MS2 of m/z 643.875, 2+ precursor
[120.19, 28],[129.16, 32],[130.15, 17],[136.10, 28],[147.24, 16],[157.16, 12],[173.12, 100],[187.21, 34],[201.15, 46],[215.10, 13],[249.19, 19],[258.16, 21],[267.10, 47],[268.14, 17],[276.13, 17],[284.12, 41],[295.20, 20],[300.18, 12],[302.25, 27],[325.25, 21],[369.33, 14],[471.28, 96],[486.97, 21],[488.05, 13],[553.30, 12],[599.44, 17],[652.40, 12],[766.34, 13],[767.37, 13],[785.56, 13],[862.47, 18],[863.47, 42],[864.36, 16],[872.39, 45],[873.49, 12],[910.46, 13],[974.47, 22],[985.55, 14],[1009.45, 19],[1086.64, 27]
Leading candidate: TVTLSWKPVQK
Certainty: confident
PTMs: none
Molecular formula: C60H99N15O16
Calculated mass: 1285.7394 Da
Explained intensity: 51%
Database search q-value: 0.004
Protein's organism: Homo sapiens
Peptide ends: one end was not made by the enzyme
Order not shown by the fragments: T1-V2, P8-Q10
What each peak is: {"a2": 173.12, "y4": 471.28, "b2": 201.15, "y7": 872.39, "b3-18": 284.12, "y1-18": 129.16, "y9": 1086.64, "b3": 302.25, "y2-17": 258.16, "y5": 599.44, "y1": 147.24, "y8": 985.55, "y6": 785.56, "y5^2+": 300.18, "y7 M+1": 873.49}

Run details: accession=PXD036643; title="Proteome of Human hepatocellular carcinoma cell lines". Taxon: Homo sapiens. Experimental condition: run type: fraction series; strain: HCCLM3; material: cultured cells; health: hepatocellular carcinoma; medium: DMEM with 10% fetal bovine serum; extract: whole-cell lysate tryptic peptides, high-pH reversed-phase fractionated; fraction: 6. Digestion of the proteins employed trypsin. MS2 spectra: HCD, acquired on Q Exactive HF. Fragment tolerance: 0.5 m/z.